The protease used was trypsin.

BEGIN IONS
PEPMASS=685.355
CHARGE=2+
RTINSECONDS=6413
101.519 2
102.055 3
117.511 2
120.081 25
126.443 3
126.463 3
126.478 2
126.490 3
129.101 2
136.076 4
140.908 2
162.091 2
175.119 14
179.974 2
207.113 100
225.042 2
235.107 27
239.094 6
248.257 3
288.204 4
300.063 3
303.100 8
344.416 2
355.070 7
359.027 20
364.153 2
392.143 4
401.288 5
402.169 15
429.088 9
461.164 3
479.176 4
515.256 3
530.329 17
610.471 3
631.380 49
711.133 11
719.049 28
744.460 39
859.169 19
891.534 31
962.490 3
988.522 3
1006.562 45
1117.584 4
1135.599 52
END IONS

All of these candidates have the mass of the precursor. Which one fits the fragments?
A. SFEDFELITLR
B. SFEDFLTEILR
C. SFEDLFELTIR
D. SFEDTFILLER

SFEDFLTEILR, listed as B. Looking at matched b and y ions, we get 9 for A, 12 for B, 9 for C and 8 for D.

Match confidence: firm, 99%
Labelled peaks: 175.12 y1, 288.20 y2, 401.29 y3, 530.33 y4, 631.38 y5, 744.46 y6, 891.53 y7, 1006.56 y8, 1135.60 y9, 235.11 b2, 364.15 b3, 479.18 b4, 1117.58 y9-H2O, 461.16 b4-H2O, 207.11 a2, 392.14 int FED, 102.06 imm E, 120.08 imm F